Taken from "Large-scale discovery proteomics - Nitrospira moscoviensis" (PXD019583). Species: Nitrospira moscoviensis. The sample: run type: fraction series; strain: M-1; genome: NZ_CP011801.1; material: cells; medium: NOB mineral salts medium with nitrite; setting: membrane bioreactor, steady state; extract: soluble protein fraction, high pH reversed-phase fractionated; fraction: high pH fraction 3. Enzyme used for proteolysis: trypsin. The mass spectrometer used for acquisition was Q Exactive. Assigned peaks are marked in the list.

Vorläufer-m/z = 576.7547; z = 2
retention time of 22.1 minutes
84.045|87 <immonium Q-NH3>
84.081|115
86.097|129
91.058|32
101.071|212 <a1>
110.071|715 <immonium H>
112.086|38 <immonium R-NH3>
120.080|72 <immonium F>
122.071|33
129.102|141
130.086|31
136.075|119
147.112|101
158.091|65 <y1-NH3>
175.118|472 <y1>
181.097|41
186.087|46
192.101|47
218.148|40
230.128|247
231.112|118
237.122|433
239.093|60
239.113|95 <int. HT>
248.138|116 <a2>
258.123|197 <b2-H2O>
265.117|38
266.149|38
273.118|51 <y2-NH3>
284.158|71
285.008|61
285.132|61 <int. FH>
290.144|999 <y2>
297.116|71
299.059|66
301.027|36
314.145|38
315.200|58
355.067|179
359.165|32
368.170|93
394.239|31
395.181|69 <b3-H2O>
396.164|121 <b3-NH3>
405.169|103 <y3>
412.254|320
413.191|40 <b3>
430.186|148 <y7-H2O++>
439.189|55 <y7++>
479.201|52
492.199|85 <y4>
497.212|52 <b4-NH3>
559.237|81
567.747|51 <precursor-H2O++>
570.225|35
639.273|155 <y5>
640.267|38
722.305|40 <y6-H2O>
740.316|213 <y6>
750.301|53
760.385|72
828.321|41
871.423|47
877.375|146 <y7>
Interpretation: QFHTFSN[Deamidated]DR [secure]
Error: -4.1 ppm
Neutral mass: 1151.495 Da
Residues the ladder does not order: Q1-F2